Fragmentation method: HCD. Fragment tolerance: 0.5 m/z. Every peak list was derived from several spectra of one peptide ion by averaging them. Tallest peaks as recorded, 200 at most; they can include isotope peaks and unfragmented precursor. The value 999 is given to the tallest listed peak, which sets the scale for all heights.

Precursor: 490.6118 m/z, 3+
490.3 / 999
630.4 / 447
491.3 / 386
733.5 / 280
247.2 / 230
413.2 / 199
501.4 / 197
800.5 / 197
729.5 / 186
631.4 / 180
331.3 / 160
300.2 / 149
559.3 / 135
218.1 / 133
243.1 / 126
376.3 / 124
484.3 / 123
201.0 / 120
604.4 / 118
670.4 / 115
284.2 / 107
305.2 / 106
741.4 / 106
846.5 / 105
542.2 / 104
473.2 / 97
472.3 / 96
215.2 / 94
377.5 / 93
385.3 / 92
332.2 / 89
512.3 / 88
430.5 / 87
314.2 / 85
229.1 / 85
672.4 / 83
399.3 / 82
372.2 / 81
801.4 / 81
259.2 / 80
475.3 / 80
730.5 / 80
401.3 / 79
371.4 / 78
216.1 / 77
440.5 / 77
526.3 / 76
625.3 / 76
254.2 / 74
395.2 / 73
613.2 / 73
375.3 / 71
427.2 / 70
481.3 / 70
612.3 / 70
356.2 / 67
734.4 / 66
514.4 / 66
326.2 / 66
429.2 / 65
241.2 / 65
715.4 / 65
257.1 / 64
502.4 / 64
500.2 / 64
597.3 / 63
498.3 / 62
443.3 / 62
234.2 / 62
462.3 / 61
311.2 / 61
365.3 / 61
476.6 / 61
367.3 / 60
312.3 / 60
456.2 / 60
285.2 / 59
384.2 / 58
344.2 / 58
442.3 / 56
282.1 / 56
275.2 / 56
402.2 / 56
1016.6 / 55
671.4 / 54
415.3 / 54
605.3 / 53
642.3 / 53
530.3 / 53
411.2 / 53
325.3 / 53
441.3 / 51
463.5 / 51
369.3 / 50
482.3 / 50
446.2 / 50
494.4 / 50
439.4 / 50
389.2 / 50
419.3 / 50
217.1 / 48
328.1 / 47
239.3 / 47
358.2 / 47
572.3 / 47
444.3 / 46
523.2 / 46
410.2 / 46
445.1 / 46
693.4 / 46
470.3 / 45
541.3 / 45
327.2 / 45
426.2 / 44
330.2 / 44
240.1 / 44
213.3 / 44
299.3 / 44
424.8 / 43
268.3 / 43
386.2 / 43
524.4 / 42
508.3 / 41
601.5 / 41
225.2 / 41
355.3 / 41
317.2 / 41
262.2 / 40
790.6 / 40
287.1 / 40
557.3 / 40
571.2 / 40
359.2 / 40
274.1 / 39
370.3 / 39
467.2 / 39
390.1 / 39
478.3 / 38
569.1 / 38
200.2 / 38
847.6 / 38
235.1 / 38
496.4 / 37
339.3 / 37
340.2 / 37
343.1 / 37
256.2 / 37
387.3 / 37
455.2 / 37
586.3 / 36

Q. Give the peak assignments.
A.
- y2 +AK, 218.1
- y3 +L, 331.3
- y5 +AV, 501.4
- y6 +E, 630.4
- y7 +V, 729.5
- y7 2+, 365.3
- y8 +A, 800.5
- b3 +VAL, 284.2
- b4 +E, 413.2
- b5 +E, 542.2
- b6 +Q, 670.4
- b7 +A, 741.4
- b7 2+, 371.4
- b4-H2O, 395.2
- y5 iso1, 502.4
- y6 iso1, 631.4
- b6 iso1, 671.4
- y7 iso1, 730.5
- y8 iso1, 801.4

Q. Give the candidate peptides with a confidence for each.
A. VALEEQAVEAVLAK
Confidence: 99%

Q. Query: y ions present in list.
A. y2, y3, y5, y6, y7 and y8.

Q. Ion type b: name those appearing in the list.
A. b3, b4, b5, b6 and b7.

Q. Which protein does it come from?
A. Trigger factor (tig, P0A850), residues 401 to 414.